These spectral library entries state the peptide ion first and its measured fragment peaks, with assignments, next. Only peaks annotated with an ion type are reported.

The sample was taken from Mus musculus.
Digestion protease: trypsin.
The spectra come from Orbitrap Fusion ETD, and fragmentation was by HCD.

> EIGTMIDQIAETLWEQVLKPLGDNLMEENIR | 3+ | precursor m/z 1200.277
moz 175.119, height 9, label y1
moz 215.139, height 22, label a2
moz 225.123, height 11, label b2-H2O
moz 242.149, height 7, label QI internal
moz 243.135, height 9, label b2
moz 244.092, height 7, label DQ internal
moz 357.178, height 14, label IDQ internal
moz 383.194, height 42, label b4-H2O
moz 403.202, height 8, label IGTM internal
moz 444.190, height 9, label WEQ internal
moz 514.235, height 29, label b5-H2O
moz 532.242, height 9, label b5
moz 660.325, height 7, label y5
moz 870.418, height 7, label b8-H2O
moz 999.517, height 9, label y17++
moz 1018.504, height 23, label y8
moz 1092.553, height 8, label y18++
moz 1190.541, height 18, label y10
moz 1264.168, height 11, label y21++
moz 1299.667, height 30, label y22++
moz 1356.214, height 13, label y23++
moz 1400.687, height 100, label y12
moz 1470.266, height 9, label b26++
moz 1477.746, height 13, label y25++
moz 1478.246, height 40, label y25++ 13C
moz 1528.797, height 22, label y13
moz 1534.281, height 12, label y26++
moz 1641.858, height 16, label y14
Posterior probability: 99%

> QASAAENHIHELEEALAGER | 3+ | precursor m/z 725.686
moz 172.108, height 21, label a2
moz 175.118, height 43, label y1
moz 240.098, height 17, label AGE-H2O internal
moz 258.109, height 17, label AGE internal
moz 270.107, height 19, label b3-NH3
moz 361.185, height 19, label y3
moz 432.219, height 25, label y4
moz 545.307, height 25, label y5
moz 586.263, height 36, label b11-NH3++
moz 616.343, height 38, label y6
moz 627.320, height 41, label y11++
moz 719.680, height 22, label prec-H2O+++
moz 720.019, height 41, label prec-NH3+++
moz 720.351, height 75, label prec-NH3+++ 13C
moz 745.383, height 45, label y7
moz 791.347, height 26, label b8-H2O
moz 865.423, height 17, label y15-NH3++
moz 874.429, height 75, label y8
moz 904.426, height 18, label b9-H2O
moz 909.447, height 27, label y16++
moz 987.514, height 63, label y9
moz 1116.556, height 41, label y10
moz 1117.562, height 42, label y10 13C
moz 1253.617, height 100, label y11
moz 1366.686, height 20, label y12
Posterior probability: 99%